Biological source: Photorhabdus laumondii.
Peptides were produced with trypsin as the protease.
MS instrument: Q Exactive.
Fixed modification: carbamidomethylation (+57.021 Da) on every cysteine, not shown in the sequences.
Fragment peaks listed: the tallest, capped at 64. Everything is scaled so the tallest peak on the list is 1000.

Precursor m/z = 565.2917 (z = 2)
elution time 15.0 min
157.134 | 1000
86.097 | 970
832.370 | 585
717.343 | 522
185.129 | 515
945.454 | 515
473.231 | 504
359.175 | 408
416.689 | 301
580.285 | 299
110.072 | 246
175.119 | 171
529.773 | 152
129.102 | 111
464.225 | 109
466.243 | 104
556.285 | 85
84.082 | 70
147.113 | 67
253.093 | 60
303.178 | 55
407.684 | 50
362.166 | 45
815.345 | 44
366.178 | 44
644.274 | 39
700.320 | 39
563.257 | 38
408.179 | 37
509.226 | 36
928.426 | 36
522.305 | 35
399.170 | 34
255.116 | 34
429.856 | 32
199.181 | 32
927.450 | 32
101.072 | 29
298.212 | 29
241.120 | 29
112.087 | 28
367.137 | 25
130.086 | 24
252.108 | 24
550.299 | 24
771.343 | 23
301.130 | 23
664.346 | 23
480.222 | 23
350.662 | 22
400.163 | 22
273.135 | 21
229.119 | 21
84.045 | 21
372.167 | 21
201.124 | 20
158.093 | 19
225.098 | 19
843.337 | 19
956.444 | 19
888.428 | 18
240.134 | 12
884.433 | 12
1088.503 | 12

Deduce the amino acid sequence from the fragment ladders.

The precursor has m/z 565.2917 and charge 2+, which gives a neutral mass of 1128.569 Da.

From a start of water plus a proton (19.018), the y ions read from the C-terminal end:
y1 175.119: +156.101 = R
y2 303.178: +128.059 = Q
y3 466.243: +163.065 = Y
y4 580.285: +114.042 = N
y5 717.343: +137.058 = H
y6 832.370: +115.027 = D
y7 945.454: +113.084 = L/I
MH+ - last y ion: 184.12 = perhaps A + L/I (order unknown)

b ladder from the N-terminus, baseline proton = 1.007:
b2 185.129: +184.122 = perhaps A + L/I (order unknown)
b3 298.212: +113.083 = L/I
b5 550.299: +252.087 = perhaps D + H (order unknown)
b6 664.346: +114.047 = N
MH+ - H2O - last b ion: 447.22 = a gap, left open

Sequence with mass gaps: [184.122]LDHNYQR. Mass does not tell L from I, so L stands for either.

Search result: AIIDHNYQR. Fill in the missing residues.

184.122 Da is AI, whose residues add up to 184.121.
Total: 1128.568 Da calculated, 1128.569 Da from the precursor.

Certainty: almost certain, 99%
Explained peaks: a2 157.13, imm. L/I 86.10, y6 832.37, y5 717.34, b2 185.13, y7 945.45, y7²⁺ 473.23, y5²⁺ 359.18, y6²⁺ 416.69, y4 580.29, imm. H 110.07, y1 175.12, y8²⁺ 529.77, y7-H2O²⁺ 464.23, y3 466.24, parent-H2O²⁺ 556.29, int(DH) 253.09, y2 303.18, y6-H2O²⁺ 407.68, y6-NH3 815.35, int(IDH) 366.18, y5-NH3 700.32, y4-NH3 563.26, y6-NH3²⁺ 408.18, y7-NH3 928.43, a5 522.31, y7-H2O 927.45, imm. Q 101.07, b3 298.21, imm. R-NH3 112.09, int(DHN) 367.14, int(HN) 252.11, b5 550.30, b6 664.35, int(IDHN) 480.22, y5-NH3²⁺ 350.66, int(ID) 229.12, imm. Q-NH3 84.05, int(ID-CO) 201.12, y1-NH3 158.09, int(DH-CO) 225.10